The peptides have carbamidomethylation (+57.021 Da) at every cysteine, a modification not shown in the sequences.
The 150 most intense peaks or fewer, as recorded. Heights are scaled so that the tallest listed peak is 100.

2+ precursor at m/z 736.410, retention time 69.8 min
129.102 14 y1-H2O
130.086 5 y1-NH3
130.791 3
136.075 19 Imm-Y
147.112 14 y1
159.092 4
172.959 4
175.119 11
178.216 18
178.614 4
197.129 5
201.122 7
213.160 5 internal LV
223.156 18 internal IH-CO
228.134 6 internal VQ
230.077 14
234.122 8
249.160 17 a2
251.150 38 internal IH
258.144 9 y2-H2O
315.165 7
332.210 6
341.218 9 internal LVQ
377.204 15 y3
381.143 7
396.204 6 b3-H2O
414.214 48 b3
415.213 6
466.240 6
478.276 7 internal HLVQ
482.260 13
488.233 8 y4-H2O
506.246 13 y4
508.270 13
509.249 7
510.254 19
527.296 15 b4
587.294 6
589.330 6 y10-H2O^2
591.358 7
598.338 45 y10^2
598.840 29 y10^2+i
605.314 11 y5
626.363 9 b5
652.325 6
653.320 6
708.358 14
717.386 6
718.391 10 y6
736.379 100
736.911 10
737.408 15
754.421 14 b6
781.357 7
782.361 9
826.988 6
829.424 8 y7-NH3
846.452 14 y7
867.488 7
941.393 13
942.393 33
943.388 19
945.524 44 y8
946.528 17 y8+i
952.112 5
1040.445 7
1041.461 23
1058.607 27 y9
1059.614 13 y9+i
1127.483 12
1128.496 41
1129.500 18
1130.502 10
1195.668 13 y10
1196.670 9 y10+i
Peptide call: YIHLVQIVETEK
Assignment confidence: near certain, 99%
Bonds covered: 9 of 11 | Order taken from the database: Y1-I2, T10-E11

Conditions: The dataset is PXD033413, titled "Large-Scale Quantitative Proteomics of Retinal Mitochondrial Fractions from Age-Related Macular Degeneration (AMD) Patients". The origin of the sample is Homo sapiens. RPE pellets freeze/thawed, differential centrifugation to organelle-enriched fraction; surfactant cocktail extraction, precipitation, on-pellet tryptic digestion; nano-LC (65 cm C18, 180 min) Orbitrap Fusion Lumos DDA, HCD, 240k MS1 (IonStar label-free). Sample conditions: material: retinal pigment epithelium, organelle-enriched fraction; clinical group: early AMD (Minnesota Grading System stage 2). The enzyme used for digestion was trypsin. Acquired on Orbitrap Fusion Lumos.